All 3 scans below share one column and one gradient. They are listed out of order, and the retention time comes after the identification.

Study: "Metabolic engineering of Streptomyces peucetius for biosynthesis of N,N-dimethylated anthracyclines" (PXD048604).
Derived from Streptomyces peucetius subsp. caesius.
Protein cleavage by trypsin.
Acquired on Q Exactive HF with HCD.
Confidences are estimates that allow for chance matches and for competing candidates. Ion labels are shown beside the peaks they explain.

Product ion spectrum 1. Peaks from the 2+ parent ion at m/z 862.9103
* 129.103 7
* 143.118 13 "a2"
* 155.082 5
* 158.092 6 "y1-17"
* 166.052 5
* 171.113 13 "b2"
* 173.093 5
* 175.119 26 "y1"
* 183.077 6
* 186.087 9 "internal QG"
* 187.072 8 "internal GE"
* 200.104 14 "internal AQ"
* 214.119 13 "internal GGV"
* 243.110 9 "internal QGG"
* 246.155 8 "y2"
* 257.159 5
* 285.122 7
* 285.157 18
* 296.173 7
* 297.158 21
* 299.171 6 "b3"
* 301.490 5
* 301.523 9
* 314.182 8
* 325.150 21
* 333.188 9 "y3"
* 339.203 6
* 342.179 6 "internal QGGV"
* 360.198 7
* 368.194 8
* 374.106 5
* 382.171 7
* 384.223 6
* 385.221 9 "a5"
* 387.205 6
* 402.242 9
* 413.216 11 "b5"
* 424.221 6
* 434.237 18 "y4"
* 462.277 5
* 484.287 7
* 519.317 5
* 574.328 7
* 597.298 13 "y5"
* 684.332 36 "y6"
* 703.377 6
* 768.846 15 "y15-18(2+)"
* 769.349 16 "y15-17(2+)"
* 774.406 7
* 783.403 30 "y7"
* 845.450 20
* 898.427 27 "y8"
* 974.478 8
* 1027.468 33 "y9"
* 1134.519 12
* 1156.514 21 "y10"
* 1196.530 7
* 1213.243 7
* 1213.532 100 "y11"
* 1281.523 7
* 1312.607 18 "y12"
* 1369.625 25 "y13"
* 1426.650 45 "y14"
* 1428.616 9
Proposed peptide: VAQGGVGEEDVSYTSAR
Reliability: 0.99
Retention time: 28.4 min

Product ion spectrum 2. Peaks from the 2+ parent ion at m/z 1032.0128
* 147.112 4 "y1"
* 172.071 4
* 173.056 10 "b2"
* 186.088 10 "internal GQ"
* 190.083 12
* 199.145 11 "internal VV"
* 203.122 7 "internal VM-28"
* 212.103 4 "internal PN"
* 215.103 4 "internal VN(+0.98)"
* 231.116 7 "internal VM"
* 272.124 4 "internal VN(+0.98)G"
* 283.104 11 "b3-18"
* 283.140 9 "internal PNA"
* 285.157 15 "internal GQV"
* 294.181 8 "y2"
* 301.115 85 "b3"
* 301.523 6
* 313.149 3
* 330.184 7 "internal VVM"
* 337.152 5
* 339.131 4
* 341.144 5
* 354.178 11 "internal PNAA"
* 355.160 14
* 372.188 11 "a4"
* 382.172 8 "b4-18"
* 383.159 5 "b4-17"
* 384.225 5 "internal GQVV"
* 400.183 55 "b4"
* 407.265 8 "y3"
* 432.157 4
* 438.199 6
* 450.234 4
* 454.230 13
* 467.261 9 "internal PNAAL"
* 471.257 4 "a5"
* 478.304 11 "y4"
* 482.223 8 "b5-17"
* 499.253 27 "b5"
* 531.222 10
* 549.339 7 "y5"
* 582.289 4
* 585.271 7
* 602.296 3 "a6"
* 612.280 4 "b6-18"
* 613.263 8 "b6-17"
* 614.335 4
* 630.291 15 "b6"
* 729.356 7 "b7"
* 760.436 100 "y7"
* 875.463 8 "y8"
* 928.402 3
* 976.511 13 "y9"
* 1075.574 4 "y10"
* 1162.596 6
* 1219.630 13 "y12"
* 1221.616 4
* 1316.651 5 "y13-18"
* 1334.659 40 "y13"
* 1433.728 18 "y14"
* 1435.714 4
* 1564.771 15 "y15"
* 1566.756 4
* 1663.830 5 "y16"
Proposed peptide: DGQVVMVN(+0.98)GSVTDPNAALFK
Reliability: 0.99
Retention time: 52.0 min

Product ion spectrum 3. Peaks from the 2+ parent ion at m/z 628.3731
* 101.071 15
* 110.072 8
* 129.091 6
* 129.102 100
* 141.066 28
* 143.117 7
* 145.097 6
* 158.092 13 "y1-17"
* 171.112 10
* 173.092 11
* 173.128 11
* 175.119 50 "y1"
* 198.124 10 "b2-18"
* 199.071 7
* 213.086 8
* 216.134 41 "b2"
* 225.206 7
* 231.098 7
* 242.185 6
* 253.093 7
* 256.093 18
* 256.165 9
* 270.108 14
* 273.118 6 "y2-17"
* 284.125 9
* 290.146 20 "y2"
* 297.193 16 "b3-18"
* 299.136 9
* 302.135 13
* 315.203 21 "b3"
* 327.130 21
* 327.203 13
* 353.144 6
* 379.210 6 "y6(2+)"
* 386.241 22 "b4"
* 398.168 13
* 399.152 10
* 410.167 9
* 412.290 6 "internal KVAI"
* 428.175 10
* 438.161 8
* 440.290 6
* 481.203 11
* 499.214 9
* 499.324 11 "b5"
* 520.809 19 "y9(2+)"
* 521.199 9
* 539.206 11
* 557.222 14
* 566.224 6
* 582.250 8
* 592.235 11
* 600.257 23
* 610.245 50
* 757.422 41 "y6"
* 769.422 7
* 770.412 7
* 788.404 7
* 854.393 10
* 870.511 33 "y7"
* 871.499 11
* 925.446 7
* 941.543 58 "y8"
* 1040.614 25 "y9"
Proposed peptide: SKVAIKPLEDR
Reliability: 0.99
Retention time: 24.8 min